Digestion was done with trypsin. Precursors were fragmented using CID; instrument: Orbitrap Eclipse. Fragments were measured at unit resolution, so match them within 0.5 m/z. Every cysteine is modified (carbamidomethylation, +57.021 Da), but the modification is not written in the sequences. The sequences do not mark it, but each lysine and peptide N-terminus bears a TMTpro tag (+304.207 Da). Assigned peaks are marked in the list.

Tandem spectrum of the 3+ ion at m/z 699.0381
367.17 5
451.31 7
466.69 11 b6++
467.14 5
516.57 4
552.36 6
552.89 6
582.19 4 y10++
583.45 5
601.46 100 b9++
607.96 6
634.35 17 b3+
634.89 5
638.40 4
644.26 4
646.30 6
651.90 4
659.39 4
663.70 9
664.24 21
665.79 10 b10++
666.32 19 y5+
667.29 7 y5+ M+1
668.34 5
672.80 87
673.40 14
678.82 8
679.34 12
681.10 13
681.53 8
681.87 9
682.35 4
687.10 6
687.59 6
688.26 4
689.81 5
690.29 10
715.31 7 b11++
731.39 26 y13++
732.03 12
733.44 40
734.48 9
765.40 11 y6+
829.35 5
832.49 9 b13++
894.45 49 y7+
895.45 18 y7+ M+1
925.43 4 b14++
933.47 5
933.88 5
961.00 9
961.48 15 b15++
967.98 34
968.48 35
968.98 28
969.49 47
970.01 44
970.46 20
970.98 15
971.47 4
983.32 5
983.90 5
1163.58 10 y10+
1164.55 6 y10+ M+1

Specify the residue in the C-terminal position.
Arginine (R)

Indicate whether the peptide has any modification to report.
No, none to report.

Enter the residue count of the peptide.
It contains 16 residues.

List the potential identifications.
SLEAARPGDEVPHWAR
ID confidence: 0.99
Other contenders: -